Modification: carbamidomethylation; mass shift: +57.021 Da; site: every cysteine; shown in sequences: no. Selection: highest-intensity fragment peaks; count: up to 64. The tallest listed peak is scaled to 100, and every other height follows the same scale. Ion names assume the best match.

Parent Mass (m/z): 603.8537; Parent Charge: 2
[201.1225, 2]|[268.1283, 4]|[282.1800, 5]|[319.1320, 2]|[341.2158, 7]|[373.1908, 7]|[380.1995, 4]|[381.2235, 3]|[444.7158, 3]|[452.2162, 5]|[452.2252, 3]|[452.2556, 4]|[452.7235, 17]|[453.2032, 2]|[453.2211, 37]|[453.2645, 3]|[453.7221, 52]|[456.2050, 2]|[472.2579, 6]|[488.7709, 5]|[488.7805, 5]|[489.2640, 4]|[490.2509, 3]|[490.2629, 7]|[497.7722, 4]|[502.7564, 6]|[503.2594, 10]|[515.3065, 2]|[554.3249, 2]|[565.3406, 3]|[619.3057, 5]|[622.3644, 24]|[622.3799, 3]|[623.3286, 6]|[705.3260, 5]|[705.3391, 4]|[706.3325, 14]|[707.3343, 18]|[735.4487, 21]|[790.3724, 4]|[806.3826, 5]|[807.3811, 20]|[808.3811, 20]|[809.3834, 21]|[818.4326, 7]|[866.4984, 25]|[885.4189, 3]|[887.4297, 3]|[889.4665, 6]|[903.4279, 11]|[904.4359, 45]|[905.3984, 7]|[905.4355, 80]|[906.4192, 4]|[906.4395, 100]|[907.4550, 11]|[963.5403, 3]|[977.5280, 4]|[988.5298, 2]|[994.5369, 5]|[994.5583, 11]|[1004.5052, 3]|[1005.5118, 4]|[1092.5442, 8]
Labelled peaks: {"866.4984": "y(8)", "622.3644": "y(6)", "735.4487": "y(7)", "994.5583": "y(9)", "341.2158": "b(3)", "472.2579": "b(4)", "452.2556": "y(4)", "497.7722": "y(9)++", "489.2640": "y(9)-NH3++", "977.5280": "y(9)-NH3", "381.2235": "y(3)", "963.5403": "b(9)", "565.3406": "y(5)", "554.3249": "y(10)++"}
Peptide call: VLQMIGIAHPK [0.99]
Backbone bonds with an ion: 9 of 10
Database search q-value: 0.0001
Protein: Butyrate:acetyl-CoA coenzyme A-transferase (NEF87_002049, A0ABY6HTJ0)
Location: 413-423
Protein's organism: Candidatus Lokiarchaeum
Precursor neutral mass: 1205.693 Da
Residues whose order the peaks leave open: P10-K11

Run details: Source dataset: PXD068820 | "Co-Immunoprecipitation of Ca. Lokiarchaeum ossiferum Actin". Sampled organism(s): Candidatus Lokiarchaeum ossiferum. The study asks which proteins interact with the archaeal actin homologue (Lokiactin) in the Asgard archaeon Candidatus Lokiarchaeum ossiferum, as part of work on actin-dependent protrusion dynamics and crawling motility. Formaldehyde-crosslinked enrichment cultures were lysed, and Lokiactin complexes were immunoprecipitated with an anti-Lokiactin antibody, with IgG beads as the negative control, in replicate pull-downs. The sample: material: formaldehyde-crosslinked cell lysate; treatment: anti-Lokiactin antibody pull-down; extract: immunoprecipitation, on-bead digest. The proteins had been digested by trypsin. Source instrument: timsTOF HT.